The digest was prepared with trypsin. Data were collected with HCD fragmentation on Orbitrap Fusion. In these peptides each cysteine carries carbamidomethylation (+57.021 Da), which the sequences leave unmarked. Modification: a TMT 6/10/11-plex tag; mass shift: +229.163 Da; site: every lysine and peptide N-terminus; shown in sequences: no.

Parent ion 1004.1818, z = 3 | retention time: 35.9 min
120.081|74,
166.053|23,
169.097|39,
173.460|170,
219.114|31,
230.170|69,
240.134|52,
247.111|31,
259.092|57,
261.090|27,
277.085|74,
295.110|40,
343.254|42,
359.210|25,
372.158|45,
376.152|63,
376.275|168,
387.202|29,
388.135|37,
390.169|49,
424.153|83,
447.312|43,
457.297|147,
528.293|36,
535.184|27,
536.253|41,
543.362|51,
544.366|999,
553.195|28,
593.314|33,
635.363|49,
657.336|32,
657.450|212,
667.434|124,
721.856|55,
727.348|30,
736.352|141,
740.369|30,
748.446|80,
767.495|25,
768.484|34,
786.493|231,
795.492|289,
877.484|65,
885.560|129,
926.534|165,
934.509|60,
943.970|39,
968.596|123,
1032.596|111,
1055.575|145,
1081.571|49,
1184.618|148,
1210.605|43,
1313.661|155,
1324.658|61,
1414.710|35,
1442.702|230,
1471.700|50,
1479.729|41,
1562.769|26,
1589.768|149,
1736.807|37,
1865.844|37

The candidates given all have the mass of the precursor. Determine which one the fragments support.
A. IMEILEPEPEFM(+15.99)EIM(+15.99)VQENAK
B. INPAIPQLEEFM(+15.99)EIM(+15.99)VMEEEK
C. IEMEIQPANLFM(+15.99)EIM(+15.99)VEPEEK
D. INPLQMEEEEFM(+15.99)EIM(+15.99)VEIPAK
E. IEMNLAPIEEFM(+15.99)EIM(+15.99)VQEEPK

It is D, INPLQMEEEEFM(+15.99)EIM(+15.99)VEIPAK. The b and y ions that match come to 3 for A, 3 for B, 2 for C, 19 for D and 2 for E.

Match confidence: 99%
Fragment assignments:
y1 376.275
y2 447.312
y3 544.366
y4 657.450
y5 786.493
y6 885.560
y7 1032.596
b1 343.254
b2 457.297
b4 667.434
b5 795.492
b6 926.534
b7 1055.575
b8 1184.618
b9 1313.661
b10 1442.702
b11 1589.768
b12 1736.807
b13 1865.844
y5-H2O 768.484
y7-CH4SO 968.596
a5 767.495
a10 1414.710
internal PA 169.097
internal M(+15.99)V-CO 219.114
internal M(+15.99)V 247.111
internal EE 259.092
internal ME 261.090
internal M(+15.99)E 277.085
internal FM(+15.99) 295.110
internal M(+15.99)EI-H2O 372.158
internal M(+15.99)VE 376.152
internal EEE 388.135
internal M(+15.99)EI 390.169
internal EFM(+15.99) 424.153
internal EEFM(+15.99) 553.195
imm F 120.081
cleaved tag 230.170